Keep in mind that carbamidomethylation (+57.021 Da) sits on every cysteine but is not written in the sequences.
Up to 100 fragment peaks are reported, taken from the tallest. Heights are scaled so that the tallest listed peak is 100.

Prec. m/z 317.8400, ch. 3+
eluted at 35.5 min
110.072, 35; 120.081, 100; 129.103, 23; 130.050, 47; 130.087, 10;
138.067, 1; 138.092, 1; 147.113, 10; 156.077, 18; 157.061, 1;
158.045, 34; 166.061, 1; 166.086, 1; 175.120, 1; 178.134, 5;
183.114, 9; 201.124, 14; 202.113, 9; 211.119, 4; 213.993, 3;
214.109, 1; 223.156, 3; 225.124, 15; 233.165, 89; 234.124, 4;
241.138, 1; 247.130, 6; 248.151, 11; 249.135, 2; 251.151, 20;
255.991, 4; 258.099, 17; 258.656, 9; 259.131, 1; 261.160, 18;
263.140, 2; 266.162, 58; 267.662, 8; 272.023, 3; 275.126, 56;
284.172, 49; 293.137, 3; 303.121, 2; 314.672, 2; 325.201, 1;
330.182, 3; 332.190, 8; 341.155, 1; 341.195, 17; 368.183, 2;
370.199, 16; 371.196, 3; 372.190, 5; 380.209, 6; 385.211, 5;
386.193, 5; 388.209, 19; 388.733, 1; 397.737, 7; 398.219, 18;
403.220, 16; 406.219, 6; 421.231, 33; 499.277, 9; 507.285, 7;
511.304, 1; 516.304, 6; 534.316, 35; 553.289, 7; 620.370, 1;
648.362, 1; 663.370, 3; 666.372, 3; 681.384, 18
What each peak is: immonium H (110.072), immonium F (120.081), y1-18 (129.103), a1 (130.050), y1-17 (130.087), y1 (147.113), b1 (158.045), y3^2+ (211.119), int(LH-28) (223.156), int(LF-28) (233.165), int(HH-28) (247.130), int(LH) (251.151), int(LF) (261.160), y2-18 (266.162), y4^2+ (267.662), int(HH) (275.126), y2 (284.172), y5^2+ (341.195), int(LHH) (388.209), y6^2+ (397.737), int(FLH) (398.219), y3-18 (403.220), y3 (421.231), int(LFLH) (511.304), y4-18 (516.304), y4 (534.316), y5 (681.384)
Call: [Acetyl]-DLFLHHK
Probability correct: 0.99
Calculated mass: 950.4974 Da
Precursor mass error: +0.8 ppm
Bonds covered: 6 of 6
Source protein: Secretagogin (SCGN, O76038)
Species: Homo sapiens
Order not shown by the fragments: none

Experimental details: The sample material stems from Homo sapiens. The proteins had been digested by trypsin. Peptides were fragmented with HCD.